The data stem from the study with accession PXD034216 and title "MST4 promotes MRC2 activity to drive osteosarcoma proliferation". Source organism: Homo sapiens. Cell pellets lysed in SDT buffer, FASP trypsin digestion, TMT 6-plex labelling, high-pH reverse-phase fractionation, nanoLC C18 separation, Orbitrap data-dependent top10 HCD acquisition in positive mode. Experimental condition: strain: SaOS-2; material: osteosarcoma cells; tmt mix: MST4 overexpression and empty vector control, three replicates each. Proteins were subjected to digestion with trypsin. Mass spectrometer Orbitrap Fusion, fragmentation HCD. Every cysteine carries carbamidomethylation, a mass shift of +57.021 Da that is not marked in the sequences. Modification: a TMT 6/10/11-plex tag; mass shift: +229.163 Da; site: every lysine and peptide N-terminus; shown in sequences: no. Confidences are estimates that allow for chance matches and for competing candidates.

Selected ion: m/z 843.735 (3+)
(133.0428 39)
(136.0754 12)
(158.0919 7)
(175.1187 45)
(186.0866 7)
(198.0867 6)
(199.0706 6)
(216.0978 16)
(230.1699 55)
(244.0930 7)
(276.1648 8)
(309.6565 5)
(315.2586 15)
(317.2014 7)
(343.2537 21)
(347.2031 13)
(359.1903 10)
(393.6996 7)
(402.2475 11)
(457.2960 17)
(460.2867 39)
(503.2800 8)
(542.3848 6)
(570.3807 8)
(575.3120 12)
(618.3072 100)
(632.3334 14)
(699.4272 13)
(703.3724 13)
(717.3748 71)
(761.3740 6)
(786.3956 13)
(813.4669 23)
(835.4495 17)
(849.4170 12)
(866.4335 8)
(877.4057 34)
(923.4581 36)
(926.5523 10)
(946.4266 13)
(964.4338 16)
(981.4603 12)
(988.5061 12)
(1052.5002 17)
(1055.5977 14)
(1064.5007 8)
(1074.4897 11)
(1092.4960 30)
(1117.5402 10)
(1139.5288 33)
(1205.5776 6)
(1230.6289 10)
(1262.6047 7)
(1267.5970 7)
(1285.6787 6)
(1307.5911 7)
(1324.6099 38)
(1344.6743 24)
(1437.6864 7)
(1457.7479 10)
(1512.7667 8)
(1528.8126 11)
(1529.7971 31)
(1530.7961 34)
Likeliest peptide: SWDVCSQLGQSEGYQDLATR, probability 99%
Elemental formula: C104[13C]4H166N29[15N]O38S | Calculated mass: 2528.1805 Da | Explained intensity: 65% | Taxon: Homo sapiens | Precursor neutral mass: 2528.183 Da
Peak labels:
(133.0428 39) imm C(cam)
(136.0754 12) imm Y
(158.0919 7) y(1)-NH3+
(175.1187 45) y(1)+
(186.0866 7) int. GQ
(198.0867 6) int. SQ-H2O
(199.0706 6) ?
(216.0978 16) int. SQ
(230.1699 55) intact tag
(244.0930 7) int. QD
(276.1648 8) y(2)+
(309.6565 5) ?
(315.2586 15) ?
(317.2014 7) b(1)+
(343.2537 21) ?
(347.2031 13) y(3)+
(359.1903 10) ?
(393.6996 7) ?
(402.2475 11) ?
(457.2960 17) ?
(460.2867 39) y(4)+
(503.2800 8) b(2)+
(542.3848 6) ?
(570.3807 8) ?
(575.3120 12) y(5)+
(618.3072 100) b(3)+
(632.3334 14) ?
(699.4272 13) ?
(703.3724 13) y(6)+
(717.3748 71) b(4)+
(761.3740 6) ?
(786.3956 13) ?
(813.4669 23) ?
(835.4495 17) ?
(849.4170 12) ?
(866.4335 8) y(7)+
(877.4057 34) b(5)+
(923.4581 36) y(8)+
(926.5523 10) ?
(946.4266 13) b(6)-H2O+
(964.4338 16) b(6)+
(981.4603 12) ?
(988.5061 12) ?
(1052.5002 17) y(9)+
(1055.5977 14) ?
(1064.5007 8) a(7)+
(1074.4897 11) b(7)-H2O+
(1092.4960 30) b(7)+
(1117.5402 10) ?
(1139.5288 33) y(10)+
(1205.5776 6) b(8)+
(1230.6289 10) ?
(1262.6047 7) b(9)+
(1267.5970 7) y(11)+
(1285.6787 6) ?
(1307.5911 7) y(12)-NH3+
(1324.6099 38) y(12)+
(1344.6743 24) ?
(1437.6864 7) y(13)+
(1457.7479 10) ?
(1512.7667 8) ?
(1528.8126 11) ?
(1529.7971 31) ?
(1530.7961 34) ?